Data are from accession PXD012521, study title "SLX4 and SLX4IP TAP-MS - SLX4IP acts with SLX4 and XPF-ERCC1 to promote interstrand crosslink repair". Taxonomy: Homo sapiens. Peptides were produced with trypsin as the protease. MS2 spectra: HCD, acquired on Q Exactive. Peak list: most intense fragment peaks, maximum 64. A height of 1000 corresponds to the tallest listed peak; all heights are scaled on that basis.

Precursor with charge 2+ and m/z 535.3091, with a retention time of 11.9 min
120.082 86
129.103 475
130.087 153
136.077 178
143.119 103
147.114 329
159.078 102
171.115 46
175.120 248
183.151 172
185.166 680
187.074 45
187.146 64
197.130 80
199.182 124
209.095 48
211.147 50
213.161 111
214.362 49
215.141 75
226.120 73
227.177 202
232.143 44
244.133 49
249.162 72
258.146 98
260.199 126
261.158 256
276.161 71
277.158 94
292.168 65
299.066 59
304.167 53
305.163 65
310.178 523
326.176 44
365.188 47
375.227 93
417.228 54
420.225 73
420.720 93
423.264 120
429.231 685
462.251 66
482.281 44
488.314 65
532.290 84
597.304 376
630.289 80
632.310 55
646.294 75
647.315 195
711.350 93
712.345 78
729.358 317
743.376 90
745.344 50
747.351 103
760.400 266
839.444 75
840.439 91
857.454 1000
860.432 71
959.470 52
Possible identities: {"VIPLDRDNK": "99%"}
Modified residues: none; Molecular formula: C46H80N14O15; Mass error: +10.2 ppm; Intensity explained: 57%; Bonds covered: 6 of 8; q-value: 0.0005; Order taken from the database: V1-I2, R6-D7
Fragment assignments: 147.114 [y1]; 261.158 [y2]; 532.290 [y4]; 647.315 [y5]; 760.400 [y6]; 857.454 [y7]; 429.231 [y7++]; 213.161 [b2]; 462.251 [b8++]; 129.103 [y1-H2O]; 130.087 [y1-NH3]; 244.133 [y2-NH3]; 630.289 [y5-NH3]; 743.376 [y6-NH3]; 839.444 [y7-H2O]; 420.225 [y7-H2O++]; 420.720 [y7-NH3++]; 185.166 [a2]; 183.151 [internal-IP-CO]; 211.147 [internal-IP]; 326.176 [internal-PLD]; 597.304 [internal-PLDRD]; 711.350 [internal-PLDRDN]